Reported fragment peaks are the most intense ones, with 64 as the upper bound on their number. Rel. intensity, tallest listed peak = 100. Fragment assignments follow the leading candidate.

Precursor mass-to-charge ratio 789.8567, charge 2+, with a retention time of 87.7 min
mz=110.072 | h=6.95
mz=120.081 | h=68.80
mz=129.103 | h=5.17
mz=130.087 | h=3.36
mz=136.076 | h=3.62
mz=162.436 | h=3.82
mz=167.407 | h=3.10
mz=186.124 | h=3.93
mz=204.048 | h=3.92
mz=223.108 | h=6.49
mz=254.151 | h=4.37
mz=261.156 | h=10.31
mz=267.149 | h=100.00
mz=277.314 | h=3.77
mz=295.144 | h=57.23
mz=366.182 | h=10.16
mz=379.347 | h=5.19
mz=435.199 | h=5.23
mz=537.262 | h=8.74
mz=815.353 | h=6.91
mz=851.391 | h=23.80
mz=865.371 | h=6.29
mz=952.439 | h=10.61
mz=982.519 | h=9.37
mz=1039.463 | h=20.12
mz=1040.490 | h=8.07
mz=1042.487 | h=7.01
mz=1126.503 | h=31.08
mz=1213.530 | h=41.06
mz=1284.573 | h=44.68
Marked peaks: 261.156 is y2 +NK | 537.262 is y4 +FE | 851.391 is y7 +GEQ | 952.439 is y8 +T | 1039.463 is y9 +S | 1126.503 is y10 +S | 1213.530 is y11 +S | 1284.573 is y12 +A | 295.144 is b2 +FF | 366.182 is b3 +A | 129.103 is y1-18 | 130.087 is y1-17 | 435.199 is b4-18 | 267.149 is a2 | 120.081 is immonium F
Likeliest peptide: FFASSSTGEQFENK
ID confidence: confident
Mods: none
Formula: C70H99N17O25
Theoretical neutral mass: 1577.6998 Da
Bond coverage: 8 of 13
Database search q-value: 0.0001

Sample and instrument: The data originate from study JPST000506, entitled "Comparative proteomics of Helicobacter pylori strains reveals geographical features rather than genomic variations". Sample details: organism: Helicobacter pylori. Proteins were digested with trypsin.